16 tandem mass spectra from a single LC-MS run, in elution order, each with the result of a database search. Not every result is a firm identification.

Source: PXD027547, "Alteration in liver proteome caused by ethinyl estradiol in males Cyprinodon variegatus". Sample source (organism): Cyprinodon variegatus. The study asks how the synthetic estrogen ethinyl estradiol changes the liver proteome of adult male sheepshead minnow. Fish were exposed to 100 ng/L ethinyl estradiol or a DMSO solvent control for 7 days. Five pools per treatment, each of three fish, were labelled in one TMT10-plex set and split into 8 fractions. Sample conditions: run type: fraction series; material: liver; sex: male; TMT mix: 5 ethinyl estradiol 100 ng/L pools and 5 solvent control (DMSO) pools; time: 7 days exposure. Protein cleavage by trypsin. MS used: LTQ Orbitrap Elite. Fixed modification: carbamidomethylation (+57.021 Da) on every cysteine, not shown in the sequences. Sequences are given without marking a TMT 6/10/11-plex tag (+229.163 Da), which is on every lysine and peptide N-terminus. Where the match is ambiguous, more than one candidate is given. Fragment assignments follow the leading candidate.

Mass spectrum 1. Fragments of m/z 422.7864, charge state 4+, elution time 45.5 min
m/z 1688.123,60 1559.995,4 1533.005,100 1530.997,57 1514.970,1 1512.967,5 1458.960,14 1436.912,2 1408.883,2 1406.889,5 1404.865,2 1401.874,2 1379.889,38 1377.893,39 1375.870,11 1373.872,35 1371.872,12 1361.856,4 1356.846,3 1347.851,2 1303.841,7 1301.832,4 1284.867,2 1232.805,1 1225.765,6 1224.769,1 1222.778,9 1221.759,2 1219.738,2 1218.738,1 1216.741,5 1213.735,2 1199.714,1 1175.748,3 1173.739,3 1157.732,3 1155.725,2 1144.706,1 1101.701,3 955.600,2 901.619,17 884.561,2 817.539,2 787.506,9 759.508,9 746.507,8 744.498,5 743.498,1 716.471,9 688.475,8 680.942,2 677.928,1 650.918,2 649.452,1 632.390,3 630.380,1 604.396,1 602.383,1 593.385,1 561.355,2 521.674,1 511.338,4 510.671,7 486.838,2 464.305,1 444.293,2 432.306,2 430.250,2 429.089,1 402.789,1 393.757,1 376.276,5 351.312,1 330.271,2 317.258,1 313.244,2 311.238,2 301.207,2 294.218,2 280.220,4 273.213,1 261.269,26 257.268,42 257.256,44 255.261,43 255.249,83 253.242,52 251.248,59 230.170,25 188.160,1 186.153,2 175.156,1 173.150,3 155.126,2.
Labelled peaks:
  1688.123 precursor+
  230.170 tag ion
  901.619 y4+
  787.506 b3+
  759.508 a3+
  716.471 b2+
  688.475 a2+
  376.276 y1+
  1101.701 y6+
  955.600 b5+
  486.838 y5++
  884.561 b4+
  294.218 b1++
  402.789 y3++
Assignment: KEAPAKK
Confidence: fairly high
Competing matches: n/a

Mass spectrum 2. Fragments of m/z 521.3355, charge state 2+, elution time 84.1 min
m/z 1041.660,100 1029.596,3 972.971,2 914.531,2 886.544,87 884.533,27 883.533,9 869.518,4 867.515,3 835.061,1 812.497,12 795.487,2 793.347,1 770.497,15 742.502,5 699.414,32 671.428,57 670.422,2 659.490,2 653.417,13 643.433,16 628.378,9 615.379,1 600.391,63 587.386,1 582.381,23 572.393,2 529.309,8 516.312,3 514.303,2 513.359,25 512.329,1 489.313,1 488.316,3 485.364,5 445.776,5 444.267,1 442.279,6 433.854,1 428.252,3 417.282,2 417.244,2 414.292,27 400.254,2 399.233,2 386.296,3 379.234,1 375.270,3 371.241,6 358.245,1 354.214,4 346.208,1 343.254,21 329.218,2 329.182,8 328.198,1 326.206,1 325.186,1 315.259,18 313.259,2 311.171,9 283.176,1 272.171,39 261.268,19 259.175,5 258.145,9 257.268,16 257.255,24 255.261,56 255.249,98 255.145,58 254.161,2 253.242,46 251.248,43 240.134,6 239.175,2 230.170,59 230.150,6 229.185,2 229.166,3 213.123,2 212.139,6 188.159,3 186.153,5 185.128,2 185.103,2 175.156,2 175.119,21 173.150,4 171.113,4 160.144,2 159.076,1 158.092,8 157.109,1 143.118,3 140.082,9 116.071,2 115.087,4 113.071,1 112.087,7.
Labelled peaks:
  1041.660 precursor+
  600.391 b4+
  230.170 tag ion
  255.145 y2-NH3+
  671.428 b5+
  272.171 y2+
  699.414 y7+
  414.292 b2+
  513.359 b3+
  582.381 b4-H2O+
  343.254 b1+
  175.119 y1+
  315.259 a1+
  643.433 a5+
  770.497 b6+
  653.417 b5-H2O+
  258.145 internal AVS
  628.378 y6+
  158.092 y1-NH3+
  529.309 y5+
  329.182 internal AVSA
  112.087 Imm-R-NH3
  240.134 internal AVS-H2O
  371.241 y3+
  442.279 y4+
  742.502 a6+
  485.364 a3+
  354.214 y3-NH3+
  386.296 a2+
  254.161 y2-H2O+
  572.393 a4+
  512.329 precursor-H2O++
  157.109 y1-H2O+
Assignment: LAVSAVPR
Confidence: high
Competing matches: n/a

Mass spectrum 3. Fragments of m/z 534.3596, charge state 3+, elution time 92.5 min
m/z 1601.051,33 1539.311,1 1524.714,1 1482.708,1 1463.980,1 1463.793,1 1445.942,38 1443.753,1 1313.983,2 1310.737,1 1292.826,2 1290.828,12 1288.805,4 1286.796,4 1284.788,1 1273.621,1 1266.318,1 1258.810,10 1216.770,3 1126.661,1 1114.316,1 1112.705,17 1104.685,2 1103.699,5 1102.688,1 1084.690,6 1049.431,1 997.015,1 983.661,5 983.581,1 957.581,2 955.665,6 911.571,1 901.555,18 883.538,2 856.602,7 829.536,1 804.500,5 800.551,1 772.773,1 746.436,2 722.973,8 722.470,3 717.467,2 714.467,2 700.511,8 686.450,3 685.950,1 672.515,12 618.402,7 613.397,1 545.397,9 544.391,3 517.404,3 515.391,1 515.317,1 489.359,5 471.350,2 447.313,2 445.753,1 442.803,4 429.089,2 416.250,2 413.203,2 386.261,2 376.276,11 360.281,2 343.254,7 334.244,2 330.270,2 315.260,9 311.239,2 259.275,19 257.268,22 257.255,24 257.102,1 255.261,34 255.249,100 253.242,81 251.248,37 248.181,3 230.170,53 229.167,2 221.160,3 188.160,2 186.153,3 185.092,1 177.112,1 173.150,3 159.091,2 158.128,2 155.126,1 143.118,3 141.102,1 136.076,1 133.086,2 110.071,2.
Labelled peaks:
  230.170 tag ion
  1601.051 precursor+
  901.555 y6+
  1112.705 b6+
  672.515 a2+
  376.276 y1+
  1258.810 y7+
  315.260 a1+
  700.511 b2+
  343.254 b1+
  618.402 y3+
  955.665 a5+
  983.661 b5+
  804.500 y5+
  489.359 y2+
  442.803 b4++
  883.538 y6-H2O+
  717.467 y4+
  471.350 y2-H2O+
  613.397 b7++
Assignment: LKPSVELK
Confidence: high
Competing matches: n/a

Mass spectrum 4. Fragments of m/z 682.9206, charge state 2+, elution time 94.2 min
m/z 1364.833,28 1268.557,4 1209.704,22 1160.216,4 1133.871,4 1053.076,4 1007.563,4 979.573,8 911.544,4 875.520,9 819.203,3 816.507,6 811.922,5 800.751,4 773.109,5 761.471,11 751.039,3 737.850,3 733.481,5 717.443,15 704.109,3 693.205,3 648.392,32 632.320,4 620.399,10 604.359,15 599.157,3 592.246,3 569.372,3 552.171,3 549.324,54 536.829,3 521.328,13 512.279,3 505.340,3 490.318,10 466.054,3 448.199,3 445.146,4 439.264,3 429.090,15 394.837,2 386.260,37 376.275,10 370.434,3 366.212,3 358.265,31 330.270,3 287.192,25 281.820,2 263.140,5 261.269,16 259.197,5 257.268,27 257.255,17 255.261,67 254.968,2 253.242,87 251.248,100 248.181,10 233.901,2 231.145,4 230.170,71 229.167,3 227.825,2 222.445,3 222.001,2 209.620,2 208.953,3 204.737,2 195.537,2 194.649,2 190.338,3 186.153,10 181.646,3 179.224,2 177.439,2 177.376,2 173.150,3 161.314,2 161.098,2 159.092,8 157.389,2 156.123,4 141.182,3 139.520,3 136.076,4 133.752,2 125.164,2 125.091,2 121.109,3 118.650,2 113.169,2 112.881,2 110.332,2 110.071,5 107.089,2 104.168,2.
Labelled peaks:
  230.170 tag ion
  549.324 b3+
  386.260 b2+
  648.392 b4+
  358.265 a2+
  1364.833 precursor+
  287.192 b1+
  717.443 y4+
  604.359 y3+
  521.328 a3+
  761.471 b5+
  620.399 a4+
  490.318 y2+
  376.275 y1+
  875.520 b6+
  979.573 y6+
  816.507 y5+
  733.481 a5+
  259.197 a1+
  136.076 Imm-Y
Assignment: GVYVLNNK
Confidence: high
Competing matches: n/a

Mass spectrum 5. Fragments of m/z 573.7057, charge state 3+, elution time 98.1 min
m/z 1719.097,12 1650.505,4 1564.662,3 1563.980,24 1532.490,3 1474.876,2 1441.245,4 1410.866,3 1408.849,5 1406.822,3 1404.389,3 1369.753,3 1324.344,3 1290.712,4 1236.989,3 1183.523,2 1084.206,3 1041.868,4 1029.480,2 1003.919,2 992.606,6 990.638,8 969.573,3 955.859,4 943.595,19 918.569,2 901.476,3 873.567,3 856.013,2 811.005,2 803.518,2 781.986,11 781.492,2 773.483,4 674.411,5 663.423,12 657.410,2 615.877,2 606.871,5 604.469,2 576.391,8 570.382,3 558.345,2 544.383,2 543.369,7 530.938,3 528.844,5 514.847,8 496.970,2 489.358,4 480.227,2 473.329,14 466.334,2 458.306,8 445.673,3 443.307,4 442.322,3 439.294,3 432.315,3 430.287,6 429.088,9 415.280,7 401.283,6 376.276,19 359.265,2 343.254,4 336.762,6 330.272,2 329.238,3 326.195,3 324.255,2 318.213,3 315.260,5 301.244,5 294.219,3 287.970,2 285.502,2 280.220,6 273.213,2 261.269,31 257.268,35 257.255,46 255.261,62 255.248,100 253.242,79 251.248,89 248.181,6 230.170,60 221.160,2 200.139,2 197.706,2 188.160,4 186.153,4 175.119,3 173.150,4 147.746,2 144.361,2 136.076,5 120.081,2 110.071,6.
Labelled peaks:
  230.170 tag ion
  943.595 b4+
  376.276 y1+
  1719.097 precursor+
  663.423 y4+
  576.391 y3+
  415.280 b3++
  606.871 b7-H2O++
  528.844 b5++
  489.358 y2+
  294.219 b1++
  615.877 b7++
Assignment: KLENLSSLK
Confidence: fairly high
Competing matches: n/a

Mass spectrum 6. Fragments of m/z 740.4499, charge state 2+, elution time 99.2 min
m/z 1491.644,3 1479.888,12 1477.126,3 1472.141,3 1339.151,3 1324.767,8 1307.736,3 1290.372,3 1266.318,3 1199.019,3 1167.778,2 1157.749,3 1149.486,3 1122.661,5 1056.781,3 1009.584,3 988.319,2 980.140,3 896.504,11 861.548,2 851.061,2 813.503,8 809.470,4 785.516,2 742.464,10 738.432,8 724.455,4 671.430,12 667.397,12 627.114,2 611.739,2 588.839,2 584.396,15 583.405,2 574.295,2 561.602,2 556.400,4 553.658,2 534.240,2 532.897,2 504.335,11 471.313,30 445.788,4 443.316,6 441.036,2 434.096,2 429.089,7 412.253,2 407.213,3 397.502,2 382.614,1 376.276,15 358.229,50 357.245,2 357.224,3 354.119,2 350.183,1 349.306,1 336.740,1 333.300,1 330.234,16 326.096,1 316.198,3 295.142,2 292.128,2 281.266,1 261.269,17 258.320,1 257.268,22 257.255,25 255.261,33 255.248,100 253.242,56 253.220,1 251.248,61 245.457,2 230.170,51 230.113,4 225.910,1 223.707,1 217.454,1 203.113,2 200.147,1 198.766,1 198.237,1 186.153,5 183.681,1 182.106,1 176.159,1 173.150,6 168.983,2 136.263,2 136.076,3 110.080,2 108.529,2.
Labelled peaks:
  230.170 tag ion
  358.229 b1+
  471.313 b2+
  330.234 a1+
  376.276 y1+
  584.396 b3+
  667.397 y3+
  1479.888 precursor+
  671.430 b4+
  896.504 y6+
  504.335 y2+
  742.464 b5+
  738.432 y4+
  813.503 b6+
  443.316 a2+
  1122.661 y8+
  809.470 y5+
  556.400 a3+
  724.455 b5-H2O+
  230.113 internal SAA
  1009.584 y7+
  136.076 Imm-Y
Assignment: QLISAAYQK
Confidence: high
Competing matches: n/a

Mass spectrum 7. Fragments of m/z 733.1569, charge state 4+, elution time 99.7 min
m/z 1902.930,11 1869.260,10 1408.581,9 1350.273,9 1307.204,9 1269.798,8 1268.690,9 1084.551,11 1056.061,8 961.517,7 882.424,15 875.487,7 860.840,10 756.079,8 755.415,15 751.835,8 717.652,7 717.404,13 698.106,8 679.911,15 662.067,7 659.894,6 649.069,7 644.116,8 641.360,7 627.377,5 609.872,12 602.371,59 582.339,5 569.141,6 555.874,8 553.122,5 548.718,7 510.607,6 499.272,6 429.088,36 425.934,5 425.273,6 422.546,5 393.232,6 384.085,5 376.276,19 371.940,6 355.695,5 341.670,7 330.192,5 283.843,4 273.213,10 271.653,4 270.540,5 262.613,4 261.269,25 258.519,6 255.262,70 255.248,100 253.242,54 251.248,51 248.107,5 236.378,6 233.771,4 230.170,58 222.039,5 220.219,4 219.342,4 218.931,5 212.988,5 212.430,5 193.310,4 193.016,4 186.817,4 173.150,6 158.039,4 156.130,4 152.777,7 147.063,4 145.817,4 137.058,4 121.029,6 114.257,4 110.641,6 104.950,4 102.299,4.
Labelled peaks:
  602.371 y3+
  230.170 tag ion
  376.276 y1+
  882.424 b5+
  755.415 y13+++
  717.404 y4+
  961.517 y6+
  659.894 y7++
  393.232 b1+
Assignment: YCLTDKPQM[+15.9949]KPFDPEK
Confidence: fairly high
Competing matches: n/a

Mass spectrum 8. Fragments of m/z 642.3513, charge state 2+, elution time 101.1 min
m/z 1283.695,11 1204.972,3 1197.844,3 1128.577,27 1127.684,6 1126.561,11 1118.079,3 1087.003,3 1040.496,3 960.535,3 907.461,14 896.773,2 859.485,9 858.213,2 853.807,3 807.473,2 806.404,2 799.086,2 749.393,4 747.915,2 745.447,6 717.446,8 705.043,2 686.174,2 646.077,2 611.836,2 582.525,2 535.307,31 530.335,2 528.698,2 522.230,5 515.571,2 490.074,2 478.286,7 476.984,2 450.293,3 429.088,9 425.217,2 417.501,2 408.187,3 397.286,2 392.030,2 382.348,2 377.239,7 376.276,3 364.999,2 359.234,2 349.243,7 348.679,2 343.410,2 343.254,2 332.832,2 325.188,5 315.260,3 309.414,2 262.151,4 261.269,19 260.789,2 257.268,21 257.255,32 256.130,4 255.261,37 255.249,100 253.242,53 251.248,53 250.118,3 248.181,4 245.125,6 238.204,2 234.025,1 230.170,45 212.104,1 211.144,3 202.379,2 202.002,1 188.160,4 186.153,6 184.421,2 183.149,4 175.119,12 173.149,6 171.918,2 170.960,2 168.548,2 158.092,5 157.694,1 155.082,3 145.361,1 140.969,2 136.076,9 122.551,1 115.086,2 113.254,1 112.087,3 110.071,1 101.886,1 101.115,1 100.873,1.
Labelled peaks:
  230.170 tag ion
  535.307 b3+
  907.461 y8+
  175.119 y1+
  1283.695 precursor+
  136.076 Imm-Y
  859.485 b6+
  717.446 a5+
  377.239 b1+
  478.286 b2+
  349.243 a1+
  745.447 b5+
  245.125 y2-NH3+
  522.230 y4-NH3+
  158.092 y1-NH3+
  262.151 y2+
  749.393 y6+
  112.087 Imm-R-NH3
  408.187 y3-NH3+
  450.293 a2+
  806.404 y7+
  425.217 y3+
Assignment: FTGPLNYSR
Confidence: high
Competing matches: n/a

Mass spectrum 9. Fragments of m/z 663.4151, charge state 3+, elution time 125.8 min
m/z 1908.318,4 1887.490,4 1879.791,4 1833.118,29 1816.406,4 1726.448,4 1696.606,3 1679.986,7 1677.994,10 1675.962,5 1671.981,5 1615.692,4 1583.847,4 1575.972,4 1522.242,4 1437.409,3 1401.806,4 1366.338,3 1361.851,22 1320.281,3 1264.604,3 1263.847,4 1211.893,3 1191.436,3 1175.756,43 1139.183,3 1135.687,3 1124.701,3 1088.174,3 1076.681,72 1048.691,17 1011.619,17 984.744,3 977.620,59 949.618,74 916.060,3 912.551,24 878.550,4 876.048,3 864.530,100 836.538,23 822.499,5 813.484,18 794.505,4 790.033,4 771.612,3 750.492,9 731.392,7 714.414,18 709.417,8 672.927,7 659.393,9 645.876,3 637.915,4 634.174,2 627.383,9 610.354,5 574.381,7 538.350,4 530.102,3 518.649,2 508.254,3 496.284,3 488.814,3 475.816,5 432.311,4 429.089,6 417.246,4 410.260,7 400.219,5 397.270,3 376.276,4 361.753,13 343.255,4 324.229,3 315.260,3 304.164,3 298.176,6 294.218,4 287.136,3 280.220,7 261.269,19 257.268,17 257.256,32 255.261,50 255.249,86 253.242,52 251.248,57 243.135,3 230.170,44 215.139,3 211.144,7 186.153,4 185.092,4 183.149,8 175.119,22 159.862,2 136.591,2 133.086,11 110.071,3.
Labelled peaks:
  864.530 b3+
  949.618 a4+
  1076.681 b5+
  977.620 b4+
  230.170 tag ion
  1175.756 b6+
  912.551 y8+
  836.538 a3+
  1361.851 b8+
  175.119 y1+
  714.414 y6+
  813.484 y7+
  1048.691 a5+
  1011.619 y9+
  750.492 b2+
  627.383 y5+
  298.176 internal SPI
  610.354 y5-NH3+
  400.219 y3-NH3+
  1401.806 y12+
  417.246 y3+
  294.218 b1++
  637.915 b7++
  1124.701 y10+
  304.164 y2+
  287.136 y2-NH3+
  324.229 internal PIL
Assignment: KYNLVVVSPILER
Confidence: high
Competing matches: n/a

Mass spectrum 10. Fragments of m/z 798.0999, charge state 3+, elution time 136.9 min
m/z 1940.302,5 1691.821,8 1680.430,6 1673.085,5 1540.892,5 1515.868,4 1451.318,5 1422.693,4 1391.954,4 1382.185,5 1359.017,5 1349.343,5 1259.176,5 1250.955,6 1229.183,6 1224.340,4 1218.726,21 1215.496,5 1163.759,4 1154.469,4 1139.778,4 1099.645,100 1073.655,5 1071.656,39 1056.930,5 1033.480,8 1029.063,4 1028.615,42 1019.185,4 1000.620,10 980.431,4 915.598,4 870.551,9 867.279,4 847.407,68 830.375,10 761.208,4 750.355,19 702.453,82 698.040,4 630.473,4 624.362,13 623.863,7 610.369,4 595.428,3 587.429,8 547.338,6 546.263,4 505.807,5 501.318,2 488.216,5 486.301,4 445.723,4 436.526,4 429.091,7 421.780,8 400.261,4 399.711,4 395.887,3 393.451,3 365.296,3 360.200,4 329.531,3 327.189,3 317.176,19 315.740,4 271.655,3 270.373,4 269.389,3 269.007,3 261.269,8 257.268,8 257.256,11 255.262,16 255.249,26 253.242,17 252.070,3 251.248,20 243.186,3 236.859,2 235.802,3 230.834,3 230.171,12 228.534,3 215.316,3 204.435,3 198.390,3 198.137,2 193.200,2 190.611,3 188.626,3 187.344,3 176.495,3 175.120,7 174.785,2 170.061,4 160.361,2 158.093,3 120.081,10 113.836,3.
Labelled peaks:
  1099.645 b7+
  702.453 b2+
  847.407 y8+
  1028.615 b6+
  1071.656 a7+
  750.355 y7+
  230.171 tag ion
  830.375 y8-NH3+
  120.081 Imm-F
  1000.620 a6+
  870.551 b4+
  1033.480 y9+
  587.429 b1+
  175.120 y1+
  623.863 b8++
  505.807 b6-H2O++
  488.216 internal PGFGE
  360.200 y3+
  400.261 b3++
  546.263 y5+
  486.301 b5++
  158.093 y1-NH3+
Assignment: KDPATGAFLWPGFGENAR
Confidence: high
Competing matches: n/a

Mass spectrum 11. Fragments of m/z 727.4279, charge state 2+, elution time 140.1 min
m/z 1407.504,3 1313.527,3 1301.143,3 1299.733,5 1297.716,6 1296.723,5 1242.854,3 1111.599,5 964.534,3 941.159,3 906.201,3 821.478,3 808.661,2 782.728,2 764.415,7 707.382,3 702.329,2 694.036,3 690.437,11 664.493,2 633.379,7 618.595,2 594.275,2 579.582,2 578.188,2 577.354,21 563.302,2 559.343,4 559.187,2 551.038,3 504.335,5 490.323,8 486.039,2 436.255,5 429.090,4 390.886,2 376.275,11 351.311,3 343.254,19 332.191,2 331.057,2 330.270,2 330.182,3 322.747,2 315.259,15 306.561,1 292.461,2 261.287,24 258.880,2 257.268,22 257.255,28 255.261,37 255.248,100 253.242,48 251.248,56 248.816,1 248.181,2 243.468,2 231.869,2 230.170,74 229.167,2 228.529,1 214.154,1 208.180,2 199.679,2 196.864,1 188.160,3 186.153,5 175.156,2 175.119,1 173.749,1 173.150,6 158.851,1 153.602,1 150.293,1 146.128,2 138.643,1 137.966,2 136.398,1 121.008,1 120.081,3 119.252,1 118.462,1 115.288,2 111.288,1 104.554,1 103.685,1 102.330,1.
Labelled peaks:
  230.170 tag ion
  577.354 b3+
  343.254 b1+
  315.259 a1+
  690.437 b4+
  376.275 y1+
  490.323 b2+
  633.379 y3+
  764.415 y4+
  504.335 y2+
  1111.599 y7+
  559.343 b3-H2O+
  120.081 Imm-F
  821.478 b5+
  964.534 y6+
Assignment: IFSIMEQK
Confidence: high
Competing matches: n/a

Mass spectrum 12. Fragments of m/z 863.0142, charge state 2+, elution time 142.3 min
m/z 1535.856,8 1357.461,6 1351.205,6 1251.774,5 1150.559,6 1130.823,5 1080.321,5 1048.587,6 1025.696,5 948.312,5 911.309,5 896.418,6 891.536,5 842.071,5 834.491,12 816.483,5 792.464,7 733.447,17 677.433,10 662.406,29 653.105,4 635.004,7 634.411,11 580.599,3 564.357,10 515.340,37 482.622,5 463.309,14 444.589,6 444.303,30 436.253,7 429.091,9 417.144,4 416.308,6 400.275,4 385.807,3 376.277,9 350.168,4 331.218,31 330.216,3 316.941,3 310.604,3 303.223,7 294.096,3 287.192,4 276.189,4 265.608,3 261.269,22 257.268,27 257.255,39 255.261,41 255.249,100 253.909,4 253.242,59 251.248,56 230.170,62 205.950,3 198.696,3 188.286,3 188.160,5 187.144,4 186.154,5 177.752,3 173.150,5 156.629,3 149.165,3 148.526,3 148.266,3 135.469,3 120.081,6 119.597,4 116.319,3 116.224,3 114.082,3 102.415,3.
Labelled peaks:
  230.170 tag ion
  515.340 b3+
  331.218 b1+
  444.303 b2+
  662.406 b4+
  733.447 b5+
  463.309 y2+
  834.491 b6+
  634.411 a4+
  564.357 y3+
  677.433 y4+
  376.277 y1+
  792.464 y5+
  303.223 a1+
  416.308 a2+
  120.081 Imm-F
  1048.587 b8+
  891.536 y6+
  816.483 b6-H2O+
Assignment: TLAFATVDLTSK
Confidence: high
Competing matches: n/a

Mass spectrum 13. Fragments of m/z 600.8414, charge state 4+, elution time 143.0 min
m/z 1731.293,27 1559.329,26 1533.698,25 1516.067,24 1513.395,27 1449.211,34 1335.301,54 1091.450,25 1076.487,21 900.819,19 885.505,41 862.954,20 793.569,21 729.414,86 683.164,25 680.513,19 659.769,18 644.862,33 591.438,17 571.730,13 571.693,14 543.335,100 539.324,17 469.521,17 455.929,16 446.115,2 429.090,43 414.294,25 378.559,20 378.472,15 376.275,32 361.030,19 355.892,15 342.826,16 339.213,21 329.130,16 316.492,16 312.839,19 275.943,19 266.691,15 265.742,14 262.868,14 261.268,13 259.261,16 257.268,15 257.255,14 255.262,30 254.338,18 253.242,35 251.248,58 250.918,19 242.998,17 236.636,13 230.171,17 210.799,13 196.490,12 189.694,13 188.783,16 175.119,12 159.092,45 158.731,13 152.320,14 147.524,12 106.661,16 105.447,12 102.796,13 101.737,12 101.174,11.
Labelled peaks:
  543.335 b3+
  729.414 b4+
  159.092 Imm-W
  885.505 b6+
  644.862 y9++
  414.294 b2+
  230.171 tag ion
  266.691 y2++
  175.119 y1+
Assignment: LAEWVGVQSVSAWPEKR
Confidence: fairly high
Competing matches: n/a

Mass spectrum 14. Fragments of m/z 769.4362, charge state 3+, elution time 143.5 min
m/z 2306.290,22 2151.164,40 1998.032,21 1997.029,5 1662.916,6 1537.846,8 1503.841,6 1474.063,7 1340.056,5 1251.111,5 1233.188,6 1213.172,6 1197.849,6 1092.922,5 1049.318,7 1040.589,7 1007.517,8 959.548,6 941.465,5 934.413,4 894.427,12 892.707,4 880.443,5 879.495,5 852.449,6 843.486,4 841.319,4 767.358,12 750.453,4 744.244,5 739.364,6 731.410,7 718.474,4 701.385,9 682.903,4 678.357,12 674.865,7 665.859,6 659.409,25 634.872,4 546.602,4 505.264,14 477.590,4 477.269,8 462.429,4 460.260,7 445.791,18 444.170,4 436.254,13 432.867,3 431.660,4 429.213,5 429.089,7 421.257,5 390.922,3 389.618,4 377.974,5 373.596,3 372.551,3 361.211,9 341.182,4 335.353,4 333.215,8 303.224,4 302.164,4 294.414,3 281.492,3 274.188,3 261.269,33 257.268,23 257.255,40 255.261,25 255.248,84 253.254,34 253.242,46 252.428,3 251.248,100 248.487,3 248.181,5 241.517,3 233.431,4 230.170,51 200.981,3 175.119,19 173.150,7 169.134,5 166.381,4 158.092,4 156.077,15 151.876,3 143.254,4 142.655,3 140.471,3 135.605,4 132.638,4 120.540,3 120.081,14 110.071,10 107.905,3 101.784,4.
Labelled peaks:
  230.170 tag ion
  2306.290 precursor+
  175.119 y1+
  120.081 Imm-F
  505.264 b3+
  894.427 y8+
  678.357 y6+
  361.211 b1+
  701.385 b5+
  1007.517 y9+
  477.269 a3+
  333.215 a1+
  421.257 y3+
  843.486 b12++
  750.453 b10++
  302.164 y5-H2O++
  158.092 y1-NH3+
  274.188 y2+
Assignment: MGSPVLQKLSEGAEFVR
Confidence: fairly high
Competing matches: n/a

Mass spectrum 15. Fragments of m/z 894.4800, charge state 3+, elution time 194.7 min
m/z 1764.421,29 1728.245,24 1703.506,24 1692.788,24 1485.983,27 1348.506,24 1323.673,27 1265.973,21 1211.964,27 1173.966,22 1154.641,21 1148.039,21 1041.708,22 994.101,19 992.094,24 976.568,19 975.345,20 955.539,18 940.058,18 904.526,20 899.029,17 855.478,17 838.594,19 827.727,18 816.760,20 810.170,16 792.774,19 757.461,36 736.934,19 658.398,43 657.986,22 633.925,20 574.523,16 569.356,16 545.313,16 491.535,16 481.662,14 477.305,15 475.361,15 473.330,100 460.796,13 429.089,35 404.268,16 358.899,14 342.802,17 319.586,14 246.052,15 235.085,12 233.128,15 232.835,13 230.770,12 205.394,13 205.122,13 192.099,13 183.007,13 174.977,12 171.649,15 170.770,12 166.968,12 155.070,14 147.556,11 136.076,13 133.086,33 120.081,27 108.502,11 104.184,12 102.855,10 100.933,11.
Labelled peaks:
  473.330 y2+
  658.398 b4+
  757.461 b5+
  120.081 Imm-F
  904.526 b6+
  976.568 y6-NH3+
  545.313 b3+
  136.076 Imm-Y
Assignment: VDTLVFATGYNYDFPYLPK
Confidence: fairly high
Competing matches: n/a

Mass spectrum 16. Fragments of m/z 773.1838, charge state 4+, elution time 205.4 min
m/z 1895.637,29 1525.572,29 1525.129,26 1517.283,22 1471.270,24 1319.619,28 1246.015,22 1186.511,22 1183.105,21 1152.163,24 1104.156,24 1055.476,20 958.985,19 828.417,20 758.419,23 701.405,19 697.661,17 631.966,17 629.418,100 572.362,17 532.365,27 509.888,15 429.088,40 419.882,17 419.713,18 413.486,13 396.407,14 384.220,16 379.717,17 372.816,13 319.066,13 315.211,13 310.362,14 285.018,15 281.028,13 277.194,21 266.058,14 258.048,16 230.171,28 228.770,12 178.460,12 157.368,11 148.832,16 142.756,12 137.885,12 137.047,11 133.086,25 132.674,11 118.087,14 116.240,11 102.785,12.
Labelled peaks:
  629.418 y4+
  230.171 tag ion
  532.365 y3+
  758.419 b5+
  701.405 b4+
  572.362 b3+
  315.211 y4++
Assignment: QTLEGFDSTISALLGSTSPAGVVPGVK
Confidence: low
Competing matches: n/a